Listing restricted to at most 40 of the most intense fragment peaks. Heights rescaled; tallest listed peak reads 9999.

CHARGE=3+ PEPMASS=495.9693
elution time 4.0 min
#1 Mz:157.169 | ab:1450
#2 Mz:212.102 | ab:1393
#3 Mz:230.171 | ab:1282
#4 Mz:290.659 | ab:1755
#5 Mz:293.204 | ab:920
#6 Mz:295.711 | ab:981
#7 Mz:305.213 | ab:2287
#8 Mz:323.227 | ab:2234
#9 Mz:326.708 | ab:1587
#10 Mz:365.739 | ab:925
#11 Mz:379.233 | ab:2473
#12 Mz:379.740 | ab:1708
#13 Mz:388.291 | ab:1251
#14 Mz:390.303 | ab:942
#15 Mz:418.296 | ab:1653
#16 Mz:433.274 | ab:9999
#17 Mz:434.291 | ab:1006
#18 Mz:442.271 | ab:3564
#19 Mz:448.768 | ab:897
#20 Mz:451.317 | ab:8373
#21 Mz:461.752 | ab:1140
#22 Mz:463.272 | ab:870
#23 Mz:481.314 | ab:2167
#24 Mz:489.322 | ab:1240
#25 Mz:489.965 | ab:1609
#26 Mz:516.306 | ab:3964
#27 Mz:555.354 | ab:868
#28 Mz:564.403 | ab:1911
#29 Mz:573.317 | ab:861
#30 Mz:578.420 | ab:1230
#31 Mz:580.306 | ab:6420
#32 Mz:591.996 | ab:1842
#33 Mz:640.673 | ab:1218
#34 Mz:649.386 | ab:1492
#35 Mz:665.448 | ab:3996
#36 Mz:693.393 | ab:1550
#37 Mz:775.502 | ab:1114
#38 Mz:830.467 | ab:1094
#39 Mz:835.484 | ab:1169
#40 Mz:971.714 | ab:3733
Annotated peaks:
451.32: y1+
564.40: y2+
665.45: y3+
433.27: b1+
580.31: b2+
693.39: b3+
434.29: y1-NH3+
775.50: y4-H2O+
516.31: b2-CH4SO+
489.97: precursor-H2O+++
305.21: intact tag
Candidate peptides:
  (tmtpro)-QM(ox)LQTLK(tmtpro) | 0.99
Modifications: a TMTpro tag on the N-terminus, oxidation on M2 and a TMTpro tag on K7
Chemical formula: C53[13C]14H118N12[15N]4O18S
Precursor error: -1.4 ppm
Share of listed intensity explained: 49%
Cleavages seen: 6 of 6
Protein: FSD1-like protein (FSD1L, Q9BXM9)
Protein positions: 186-192
Taxon: Homo sapiens
Observed mass: 1484.886 Da
Order not shown by the fragments: none

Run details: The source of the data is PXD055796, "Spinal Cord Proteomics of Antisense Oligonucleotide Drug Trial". The sample was obtained from Homo sapiens. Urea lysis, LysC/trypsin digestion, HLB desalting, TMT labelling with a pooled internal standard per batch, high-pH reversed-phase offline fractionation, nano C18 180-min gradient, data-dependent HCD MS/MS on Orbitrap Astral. Sample conditions: run type: fraction series; material: spinal cord tissue; extract: high-pH reversed-phase peptide fraction; fraction: 24. Proteins were proteolysed with trypsin. Recorded with HCD fragmentation (instrument: Orbitrap Astral).